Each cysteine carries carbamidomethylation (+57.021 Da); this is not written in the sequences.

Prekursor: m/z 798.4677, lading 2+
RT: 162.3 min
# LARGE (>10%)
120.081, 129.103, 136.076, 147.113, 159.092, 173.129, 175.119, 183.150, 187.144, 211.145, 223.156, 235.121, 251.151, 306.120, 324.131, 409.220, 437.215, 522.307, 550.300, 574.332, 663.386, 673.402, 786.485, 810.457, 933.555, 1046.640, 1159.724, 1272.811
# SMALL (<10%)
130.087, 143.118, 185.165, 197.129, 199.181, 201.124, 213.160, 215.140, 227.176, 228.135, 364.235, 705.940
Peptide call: GEHLLLFLVQTVAR
Chance of being right: 0.99
Other candidates: none
Mods: none
Calculated monoisotopic mass: 1594.9195 Da
Precursor mass error: +0.8 ppm
Matched intensity: 83%
Cleavages seen: 8 of 13
From protein: E3 ubiquitin-protein ligase UBR5 (UBR5, O95071)
Residues: 1272-1285
Protein's organism: Homo sapiens
Observed mass: 1594.921 Da
Order taken from the database: G1-H3, Q10-A13
Matched peaks:
175.12: y1
574.33: y5
673.40: y6
786.49: y7
933.56: y8
1046.64: y9
1159.72: y10
1272.81: y11
324.13: b3
437.22: b4
550.30: b5
663.39: b6
810.46: b7
306.12: b3-18
409.22: a4
522.31: a5
173.13: int TV-28
185.17: int LV-28
199.18: int LL-28
201.12: int TV
213.16: int LV
223.16: int HL-28
227.18: int LL
228.14: int VQ
251.15: int HL
364.24: int HLL
120.08: imm. F

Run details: In terms of species, the sample is from Homo sapiens. Experimental condition: run type: fraction series; strain: HEK293; material: cells; dose: 250 µg peptide; fraction: 06. Enzyme used for proteolysis: trypsin. Dissociation method: HCD.